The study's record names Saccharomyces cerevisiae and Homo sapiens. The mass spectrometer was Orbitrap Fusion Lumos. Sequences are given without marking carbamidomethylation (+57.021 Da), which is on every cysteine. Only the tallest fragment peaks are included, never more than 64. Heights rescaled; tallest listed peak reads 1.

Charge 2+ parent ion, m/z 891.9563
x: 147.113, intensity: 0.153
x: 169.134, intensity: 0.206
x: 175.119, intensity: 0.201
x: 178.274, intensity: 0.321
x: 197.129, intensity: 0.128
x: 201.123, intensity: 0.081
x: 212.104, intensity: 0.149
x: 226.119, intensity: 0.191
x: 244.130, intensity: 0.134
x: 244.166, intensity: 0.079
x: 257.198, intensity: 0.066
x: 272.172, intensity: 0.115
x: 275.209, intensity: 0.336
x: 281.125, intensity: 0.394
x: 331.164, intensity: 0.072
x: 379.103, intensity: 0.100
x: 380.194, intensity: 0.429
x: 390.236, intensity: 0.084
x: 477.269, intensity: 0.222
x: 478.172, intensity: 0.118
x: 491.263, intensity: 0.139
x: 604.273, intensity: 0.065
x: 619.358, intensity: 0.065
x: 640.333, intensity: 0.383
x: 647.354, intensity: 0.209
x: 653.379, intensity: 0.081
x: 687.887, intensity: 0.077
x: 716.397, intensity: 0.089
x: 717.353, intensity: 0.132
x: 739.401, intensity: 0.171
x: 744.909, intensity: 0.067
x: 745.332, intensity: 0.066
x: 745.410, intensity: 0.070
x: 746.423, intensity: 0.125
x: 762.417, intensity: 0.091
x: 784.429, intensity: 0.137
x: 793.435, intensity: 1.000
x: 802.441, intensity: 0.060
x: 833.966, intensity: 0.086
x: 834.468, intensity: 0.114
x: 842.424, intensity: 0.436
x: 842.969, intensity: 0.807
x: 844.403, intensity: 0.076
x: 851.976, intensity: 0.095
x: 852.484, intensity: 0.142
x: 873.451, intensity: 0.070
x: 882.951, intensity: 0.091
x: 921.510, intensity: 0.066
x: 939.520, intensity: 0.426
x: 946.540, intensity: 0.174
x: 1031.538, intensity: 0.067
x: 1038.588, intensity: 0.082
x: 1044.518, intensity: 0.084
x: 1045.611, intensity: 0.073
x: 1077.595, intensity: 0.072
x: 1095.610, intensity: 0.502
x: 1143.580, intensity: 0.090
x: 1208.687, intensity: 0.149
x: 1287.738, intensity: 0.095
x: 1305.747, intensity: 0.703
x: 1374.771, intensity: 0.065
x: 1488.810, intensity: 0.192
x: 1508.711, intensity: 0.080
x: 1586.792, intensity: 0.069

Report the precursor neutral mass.
It comes to 1781.898 Da, via (m/z − 1.00728) × 2.

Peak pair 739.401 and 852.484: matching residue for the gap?
The gap equals 113.083 and corresponds to leucine or isoleucine (L/I), which has a residue mass of 113.084.

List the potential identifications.
VPGGS[+79.9663]PLGVSLVYSDKK, 0.99

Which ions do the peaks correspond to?
147.113  y1
275.209  y2
390.236  y3
477.269  y4
640.333  y5
739.401  y6
852.484  y7
939.520  y8
1038.588  y9
1095.610  y10
1208.687  y11
1305.747  y12
653.379  y12++
1586.792  y15
842.424  y16++
197.129  b2
478.172  b5
745.332  b8
844.403  b9
1044.518  b11
1143.580  b12
1508.711  b15
257.198  y2-H2O
834.468  y7-H2O
921.510  y8-H2O
1077.595  y10-H2O
1287.738  y12-H2O
1374.771  y13-H3PO4
687.887  y13-H3PO4++
716.397  y14-H3PO4++
1488.810  y15-H3PO4
744.909  y15-H3PO4++
793.435  y16-H3PO4++
380.194  b5-H3PO4
647.354  b8-H3PO4
746.423  b9-H3PO4
946.540  b11-H3PO4
1045.611  b12-H3PO4
169.134  a2
842.969  parent-H3PO4++
882.951  parent-H2O++
201.123  int(SL)
212.104  int(PGG)
244.130  int(DK)
331.164  int(SDK)
379.103  int(PGGS[+79.9663])
745.410  y15-H3PO4++ M+1